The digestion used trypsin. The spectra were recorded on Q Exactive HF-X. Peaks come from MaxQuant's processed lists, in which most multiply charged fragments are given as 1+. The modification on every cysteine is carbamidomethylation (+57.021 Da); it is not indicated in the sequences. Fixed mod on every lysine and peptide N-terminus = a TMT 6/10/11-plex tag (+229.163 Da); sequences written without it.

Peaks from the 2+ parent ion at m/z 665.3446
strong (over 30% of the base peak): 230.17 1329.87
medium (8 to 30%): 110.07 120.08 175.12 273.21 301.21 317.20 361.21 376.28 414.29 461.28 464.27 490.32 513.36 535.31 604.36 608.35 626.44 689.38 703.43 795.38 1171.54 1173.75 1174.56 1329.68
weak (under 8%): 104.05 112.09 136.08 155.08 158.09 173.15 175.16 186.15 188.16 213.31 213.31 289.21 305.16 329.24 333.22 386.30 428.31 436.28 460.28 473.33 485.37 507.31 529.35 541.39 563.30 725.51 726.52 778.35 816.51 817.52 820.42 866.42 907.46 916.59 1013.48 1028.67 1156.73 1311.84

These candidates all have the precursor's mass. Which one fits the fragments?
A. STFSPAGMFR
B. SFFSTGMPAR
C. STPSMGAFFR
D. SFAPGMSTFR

D, sequence SFAPGMSTFR. b and y ions matched to peaks: 4 for A, 5 for B, 3 for C and 10 for D.

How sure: firm
What each peak is: intact tag (230.17); parent (1329.68); y1 (175.12); b1 (317.20); b3 (535.31); Imm-F (120.08); y7 (795.38); b2 (464.27); b5 (689.38); y2-17 (305.16); y1-17 (158.09); y7-17 (778.35); a2 (436.28); y8 (866.42); y9 (1013.48); a3 (507.31); Imm-M (104.05); b7 (907.46); Imm-R-17 (112.09); b6 (820.42); a1 (289.21)